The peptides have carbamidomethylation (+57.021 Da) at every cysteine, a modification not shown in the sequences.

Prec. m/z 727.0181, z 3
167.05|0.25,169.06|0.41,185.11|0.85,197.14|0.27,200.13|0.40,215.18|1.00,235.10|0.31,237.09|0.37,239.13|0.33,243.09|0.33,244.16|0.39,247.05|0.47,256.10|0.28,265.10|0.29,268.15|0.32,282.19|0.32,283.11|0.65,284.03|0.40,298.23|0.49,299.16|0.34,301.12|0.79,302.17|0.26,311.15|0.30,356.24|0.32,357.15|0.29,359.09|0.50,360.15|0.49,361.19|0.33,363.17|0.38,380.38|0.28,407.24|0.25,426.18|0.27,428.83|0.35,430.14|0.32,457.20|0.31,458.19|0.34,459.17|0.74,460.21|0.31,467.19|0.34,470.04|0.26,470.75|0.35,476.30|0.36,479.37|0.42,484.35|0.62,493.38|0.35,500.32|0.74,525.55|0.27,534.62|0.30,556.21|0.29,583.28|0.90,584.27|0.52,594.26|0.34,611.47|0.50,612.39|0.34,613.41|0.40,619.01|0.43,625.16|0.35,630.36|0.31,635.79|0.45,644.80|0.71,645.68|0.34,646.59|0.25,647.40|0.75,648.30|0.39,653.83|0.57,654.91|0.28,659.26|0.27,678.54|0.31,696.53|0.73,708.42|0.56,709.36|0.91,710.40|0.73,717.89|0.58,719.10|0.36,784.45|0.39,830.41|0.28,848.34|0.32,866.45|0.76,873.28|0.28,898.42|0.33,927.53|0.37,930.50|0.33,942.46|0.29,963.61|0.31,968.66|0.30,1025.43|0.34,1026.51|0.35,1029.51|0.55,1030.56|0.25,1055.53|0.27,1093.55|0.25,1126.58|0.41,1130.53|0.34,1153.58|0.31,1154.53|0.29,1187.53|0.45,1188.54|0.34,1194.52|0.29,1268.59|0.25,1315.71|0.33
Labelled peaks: 215.18 -> a2; 185.11 -> y1; 647.40 -> y6; 500.32 -> y5; 653.83 -> b11²⁺; 784.45 -> y14²⁺; 648.30 -> y6 M+1; 1025.43 -> y18²⁺; 930.50 -> y9; 243.09 -> b2; 848.34 -> b7; 1194.52 -> y11; 830.41 -> b7-H2O; 873.28 -> y8; 426.18 -> y4-NH3; 167.05 -> y1-H2O; 1093.55 -> y10
Matches:
1. ELMTHHVHTYGLIM[Oxidation]GGSNR[Label:13C(6)15N(4)]	99%
Mods: oxidation on M14 and a heavy SILAC label on R19 | Elemental formula: C86[13C]6H145N25[15N]4O28S2 | Monoisotopic mass: 2178.0338 Da | Share of listed intensity explained: 19% | Protein match: ATP-dependent RNA helicase DDX18 (DDX18, Q9NVP1) | Taxon: Homo sapiens | Order not fixed by the main ion series: M3-H5, H6-V7, G15-N18

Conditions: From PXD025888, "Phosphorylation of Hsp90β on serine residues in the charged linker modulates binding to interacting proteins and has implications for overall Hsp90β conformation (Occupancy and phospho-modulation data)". Sample source (organism): Homo sapiens. Instrument used: Orbitrap Fusion. Fragment m/z values are accurate only to about 0.5.